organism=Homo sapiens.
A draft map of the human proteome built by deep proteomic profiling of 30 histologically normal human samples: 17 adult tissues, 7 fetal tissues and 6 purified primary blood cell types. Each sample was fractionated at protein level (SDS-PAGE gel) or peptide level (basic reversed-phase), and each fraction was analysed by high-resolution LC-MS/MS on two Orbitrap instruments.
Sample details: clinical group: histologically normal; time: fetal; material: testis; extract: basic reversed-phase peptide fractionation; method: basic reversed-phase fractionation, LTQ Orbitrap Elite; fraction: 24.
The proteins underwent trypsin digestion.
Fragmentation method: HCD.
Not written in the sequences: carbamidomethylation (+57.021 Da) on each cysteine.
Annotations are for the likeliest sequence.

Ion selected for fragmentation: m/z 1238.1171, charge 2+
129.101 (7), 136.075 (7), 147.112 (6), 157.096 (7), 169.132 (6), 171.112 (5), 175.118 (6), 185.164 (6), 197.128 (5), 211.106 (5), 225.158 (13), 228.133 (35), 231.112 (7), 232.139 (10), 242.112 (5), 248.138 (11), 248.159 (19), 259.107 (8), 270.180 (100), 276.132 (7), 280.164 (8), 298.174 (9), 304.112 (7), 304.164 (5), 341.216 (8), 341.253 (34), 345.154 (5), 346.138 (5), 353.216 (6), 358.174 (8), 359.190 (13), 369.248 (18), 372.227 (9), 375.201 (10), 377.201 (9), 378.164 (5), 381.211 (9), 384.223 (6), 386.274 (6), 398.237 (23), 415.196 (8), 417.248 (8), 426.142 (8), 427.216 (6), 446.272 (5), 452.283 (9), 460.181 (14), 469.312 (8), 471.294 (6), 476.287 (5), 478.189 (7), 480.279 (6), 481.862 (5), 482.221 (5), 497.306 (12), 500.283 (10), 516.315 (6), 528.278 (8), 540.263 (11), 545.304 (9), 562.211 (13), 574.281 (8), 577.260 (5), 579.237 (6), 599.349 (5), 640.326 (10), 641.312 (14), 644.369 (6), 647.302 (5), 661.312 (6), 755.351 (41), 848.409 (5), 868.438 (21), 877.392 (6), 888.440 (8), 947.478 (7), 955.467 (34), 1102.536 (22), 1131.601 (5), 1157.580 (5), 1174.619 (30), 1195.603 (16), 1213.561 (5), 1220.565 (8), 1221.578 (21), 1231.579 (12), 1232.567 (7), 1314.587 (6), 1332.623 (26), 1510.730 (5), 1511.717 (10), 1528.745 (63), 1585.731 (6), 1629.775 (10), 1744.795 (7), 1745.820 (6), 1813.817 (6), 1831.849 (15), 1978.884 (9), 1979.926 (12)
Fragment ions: y1 +K 147.112; y2 +T 248.159; y3 +Q(+0.98) 377.201; y4 +Y 540.263; y5 +T 641.312; y6 +N 755.351; y7 +L 868.438; y8 +S 955.467; y9 +F 1102.536; y10 +E 1231.579; y11 +T 1332.623; y13 +PV 1528.745; y16 +SDT 1831.849; b2 +VG 157.096; b3 +L 270.180; b4 +V 369.248; b5 +Q 497.306; b6 +F 644.369; b9 +SDT 947.478; y3-H2O 359.190; y10-H2O 1213.561; y13-H2O 1510.730; y13-NH3 1511.717; b5-NH3 480.279; a2 129.101; a4 341.253; a5 469.312; int. PV-CO 169.132; int. GL 171.112; int. PV 197.128; int. VQ 228.133; int. QF-CO 248.138; int. QF 276.132; int. TPV-H2O 280.164; int. TPV 298.174; int. SDT 304.112; int. LVQ 341.216; int. VQF 375.201; int. TEF 378.164; int. GLVQ 398.237; int. PVTE 427.216; int. QFSD 478.189; int. PVTEF 574.281; int. PVTEFS 661.312; imm. Y 136.075
Candidate peptides:
1) VGLVQFSDTPVTEFSLNTYQ(+0.98)TK (prob. 99%)
PTMs: deamidation on Q20 | Mass error: -0.8 ppm | Bonds covered: 17 of 21 | From protein: Collagen alpha-3(VI) chain (COL6A3, P12111) | Protein's organism: Homo sapiens | Measured neutral mass: 2474.220 Da